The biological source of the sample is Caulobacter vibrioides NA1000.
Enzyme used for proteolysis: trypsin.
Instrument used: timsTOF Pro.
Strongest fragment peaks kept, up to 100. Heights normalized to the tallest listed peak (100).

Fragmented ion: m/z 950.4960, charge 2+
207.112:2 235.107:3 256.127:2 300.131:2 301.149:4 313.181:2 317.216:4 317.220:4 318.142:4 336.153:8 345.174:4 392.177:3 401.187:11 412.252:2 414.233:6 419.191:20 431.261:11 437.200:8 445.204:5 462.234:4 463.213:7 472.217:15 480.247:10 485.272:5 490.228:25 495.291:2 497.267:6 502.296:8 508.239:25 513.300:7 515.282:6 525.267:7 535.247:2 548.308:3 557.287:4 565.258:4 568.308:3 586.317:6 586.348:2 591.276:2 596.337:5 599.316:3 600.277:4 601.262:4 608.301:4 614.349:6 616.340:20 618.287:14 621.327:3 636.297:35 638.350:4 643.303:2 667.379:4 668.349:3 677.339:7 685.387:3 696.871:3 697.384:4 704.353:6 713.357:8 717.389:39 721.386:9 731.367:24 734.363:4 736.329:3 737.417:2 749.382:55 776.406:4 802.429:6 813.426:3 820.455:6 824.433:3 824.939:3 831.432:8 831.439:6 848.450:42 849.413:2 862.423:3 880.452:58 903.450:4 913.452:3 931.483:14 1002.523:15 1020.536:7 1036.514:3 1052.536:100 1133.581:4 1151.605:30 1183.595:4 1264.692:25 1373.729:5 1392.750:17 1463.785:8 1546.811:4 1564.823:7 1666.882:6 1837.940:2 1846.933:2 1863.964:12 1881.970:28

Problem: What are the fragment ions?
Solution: y3 at 317.220 | y4 at 431.261 | y5 at 502.296 | y6 at 616.340 | y7 at 717.389 | y8 at 880.452 | y10 at 1052.536 | y11 at 1151.605 | y12 at 1264.692 | y13 at 1392.750 | y13(2+) at 696.871 | y14 at 1463.785 | y15 at 1564.823 | b2 at 235.107 | b3 at 336.153 | b4 at 437.200 | b5 at 508.239 | b6 at 636.297 | b7 at 749.382 | b8 at 848.450 | b10 at 1020.536 | b11 at 1183.595 | y4-NH3 at 414.233 | y5-NH3 at 485.272 | y6-NH3 at 599.316 | y11-H2O at 1133.581 | y15-H2O at 1546.811 | y16-H2O(2+) at 824.433 | y16-NH3(2+) at 824.939 | b3-H2O at 318.142 | b4-H2O at 419.191 | b5-H2O at 490.228 | b6-H2O at 618.287 | b7-H2O at 731.367 | b8-NH3 at 831.432 | b9-H2O at 931.483 | b10-H2O at 1002.523 | a2 at 207.112 | a5 at 480.247 | a6 at 608.301 | a7 at 721.386 | a8 at 820.455 | internal NAN at 300.131 | internal TAQ at 301.149 | internal AQLV at 412.252

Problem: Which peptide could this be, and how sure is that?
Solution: AYTTAQLVTAYTNANLGK
Match confidence: 0.99

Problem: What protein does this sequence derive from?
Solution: S-layer protein (rsaA, P35828), residues 2 to 19.

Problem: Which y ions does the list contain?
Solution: y3, y4, y5, y6, y7, y8, y10, y11, y12, y13, y14 and y15.